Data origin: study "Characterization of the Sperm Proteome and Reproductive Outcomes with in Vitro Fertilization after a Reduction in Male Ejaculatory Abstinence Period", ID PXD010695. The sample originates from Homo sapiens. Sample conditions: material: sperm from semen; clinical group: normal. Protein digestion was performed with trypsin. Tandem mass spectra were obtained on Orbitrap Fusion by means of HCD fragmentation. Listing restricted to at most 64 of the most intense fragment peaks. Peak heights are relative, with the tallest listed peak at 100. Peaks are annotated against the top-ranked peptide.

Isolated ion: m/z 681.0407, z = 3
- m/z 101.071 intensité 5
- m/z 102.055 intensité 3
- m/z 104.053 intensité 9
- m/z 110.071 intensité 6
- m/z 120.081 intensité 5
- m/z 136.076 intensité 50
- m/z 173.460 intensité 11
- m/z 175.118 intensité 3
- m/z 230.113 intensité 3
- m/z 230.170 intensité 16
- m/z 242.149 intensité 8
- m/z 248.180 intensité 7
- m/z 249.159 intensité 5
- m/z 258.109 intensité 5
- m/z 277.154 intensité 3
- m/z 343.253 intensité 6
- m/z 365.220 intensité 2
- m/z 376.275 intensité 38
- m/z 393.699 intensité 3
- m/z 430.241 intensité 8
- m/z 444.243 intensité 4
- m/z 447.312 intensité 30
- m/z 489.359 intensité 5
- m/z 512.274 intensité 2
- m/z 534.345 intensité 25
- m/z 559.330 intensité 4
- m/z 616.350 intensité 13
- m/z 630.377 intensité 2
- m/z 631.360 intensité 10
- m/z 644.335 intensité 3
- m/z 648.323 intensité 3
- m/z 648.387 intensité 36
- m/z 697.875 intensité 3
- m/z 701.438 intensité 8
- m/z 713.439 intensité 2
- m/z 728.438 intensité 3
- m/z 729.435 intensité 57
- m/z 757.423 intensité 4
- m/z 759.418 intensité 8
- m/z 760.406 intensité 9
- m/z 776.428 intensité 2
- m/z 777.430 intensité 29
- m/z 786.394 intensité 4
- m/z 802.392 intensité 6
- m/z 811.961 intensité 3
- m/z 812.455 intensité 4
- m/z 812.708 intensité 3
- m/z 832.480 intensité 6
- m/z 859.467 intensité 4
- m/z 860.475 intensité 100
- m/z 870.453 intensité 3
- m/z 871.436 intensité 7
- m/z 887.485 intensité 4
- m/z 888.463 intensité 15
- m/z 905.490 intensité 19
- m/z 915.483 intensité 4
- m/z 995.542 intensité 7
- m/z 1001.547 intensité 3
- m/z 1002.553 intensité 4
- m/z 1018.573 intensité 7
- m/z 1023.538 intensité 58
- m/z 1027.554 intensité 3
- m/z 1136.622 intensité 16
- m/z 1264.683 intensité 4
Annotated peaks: {"101.071": "imm. Q", "102.055": "imm. E", "104.053": "imm. M", "136.076": "imm. Y", "230.113": "internal-QE-CO", "230.170": "whole tag", "242.149": "internal-LQ", "249.159": "internal-YL-CO", "258.109": "internal-QE", "277.154": "internal-YL", "343.253": "b1", "376.275": "y1", "444.243": "y6-H2O²⁺", "447.312": "y2", "534.345": "y3", "559.330": "b3", "616.350": "b4", "630.377": "y4-H2O", "631.360": "y4-NH3", "648.323": "y9-NH3²⁺", "648.387": "y4", "701.438": "a5", "729.435": "b5", "759.418": "y5-H2O", "760.406": "y5-NH3", "777.430": "y5", "832.480": "a6", "860.475": "b6", "887.485": "y6-H2O", "888.463": "y6-NH3", "905.490": "y6", "995.542": "a7", "1001.547": "y7-NH3", "1002.553": "y7-NH3 13C", "1018.573": "y7", "1023.538": "b7", "1136.622": "b8", "1264.683": "b9"}
Sequences that fit: {"[TMT6plex]-ISEGLMYLQENSAK[TMT6plex]": "high"}
Elemental formula: C84[13C]8H151N19[15N]2O28S; Monoisotopic mass: 2040.0967 Da; Precursor error: +1.7 ppm; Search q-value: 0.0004; Protein's organism: Homo sapiens; Order not fixed by the main ion series: S2-E3